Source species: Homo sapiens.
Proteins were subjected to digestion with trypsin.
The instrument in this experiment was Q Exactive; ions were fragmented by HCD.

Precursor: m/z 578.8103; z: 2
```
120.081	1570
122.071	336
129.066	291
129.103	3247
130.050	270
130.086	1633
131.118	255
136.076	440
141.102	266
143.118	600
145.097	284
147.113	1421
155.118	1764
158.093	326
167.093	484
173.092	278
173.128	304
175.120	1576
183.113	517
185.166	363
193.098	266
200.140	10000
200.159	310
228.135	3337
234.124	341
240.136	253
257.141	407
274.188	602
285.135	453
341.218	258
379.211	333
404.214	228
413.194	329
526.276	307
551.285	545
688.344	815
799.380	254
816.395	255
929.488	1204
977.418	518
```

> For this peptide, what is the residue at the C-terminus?
K = lysine.

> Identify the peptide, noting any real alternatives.
[Carbamidomethyl]-AVIQHFQEK (prob. 85%)

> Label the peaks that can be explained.
m/z 120.08: imm. F
m/z 129.07: b1
m/z 129.10: y1-H2O
m/z 130.09: y1-NH3
m/z 147.11: y1
m/z 200.14: a2
m/z 228.14: b2
m/z 257.14: internal HF-CO
m/z 285.14: internal HF
m/z 341.22: b3
m/z 379.21: internal IQH
m/z 404.21: y3
m/z 413.19: internal QHF
m/z 526.28: internal IQHF
m/z 551.29: y4
m/z 688.34: y5
m/z 799.38: y6-NH3
m/z 816.40: y6
m/z 929.49: y7

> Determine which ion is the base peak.
m/z 200.140: a2, the first 2 residues (AV), charge 1+, minus CO.

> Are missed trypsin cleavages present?
No site was missed.

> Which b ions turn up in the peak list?
b1, b2 and b3.

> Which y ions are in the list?
y1, y3, y4, y5, y6 and y7.